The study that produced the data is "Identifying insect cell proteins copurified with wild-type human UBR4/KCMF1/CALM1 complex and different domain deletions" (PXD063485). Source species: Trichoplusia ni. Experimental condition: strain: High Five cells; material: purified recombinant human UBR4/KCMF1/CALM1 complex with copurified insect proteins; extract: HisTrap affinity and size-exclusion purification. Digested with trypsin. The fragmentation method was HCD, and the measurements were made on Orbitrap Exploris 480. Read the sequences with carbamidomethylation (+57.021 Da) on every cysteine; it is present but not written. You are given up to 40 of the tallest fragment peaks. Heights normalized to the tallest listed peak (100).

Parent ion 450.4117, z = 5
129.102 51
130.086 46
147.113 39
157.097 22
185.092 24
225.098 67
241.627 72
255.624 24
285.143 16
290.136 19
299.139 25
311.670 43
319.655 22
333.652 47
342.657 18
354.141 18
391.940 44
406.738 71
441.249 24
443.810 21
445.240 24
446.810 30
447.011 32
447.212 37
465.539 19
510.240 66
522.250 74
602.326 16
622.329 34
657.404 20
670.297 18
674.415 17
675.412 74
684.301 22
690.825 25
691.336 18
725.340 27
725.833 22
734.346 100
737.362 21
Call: SERHSSPSGSRDEVDGDRFK
P(correct): 90%
Other candidates: none
PTMs: none | Elemental formula: C90H142N32O36 | Precursor mass error: -1.9 ppm | Bond coverage: 8 of 19 | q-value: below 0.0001 | Protein's organism: Trichoplusia ni
Fragment ions:
mz,ion
734.346,y(13)²⁺
522.250,y(14)³⁺
225.098,int(HS)
510.240,b(4)
129.102,y(1)-H2O
333.652,b(6)-H2O²⁺
130.086,y(1)-NH3
311.670,y(5)²⁺
147.113,y(1)
447.212,prec-NH3⁵⁺ iso1
622.329,y(5)
447.011,prec-NH3⁵⁺
446.810,prec-H2O⁵⁺
725.340,y(13)-H2O²⁺
299.139,b(5)²⁺
690.825,y(12)²⁺
255.624,b(4)²⁺
185.092,int(SP)
684.301,b(6)
157.097,int(SP-CO)
725.833,y(13)-NH3²⁺
737.362,y(6)
290.136,b(8)³⁺
342.657,b(6)²⁺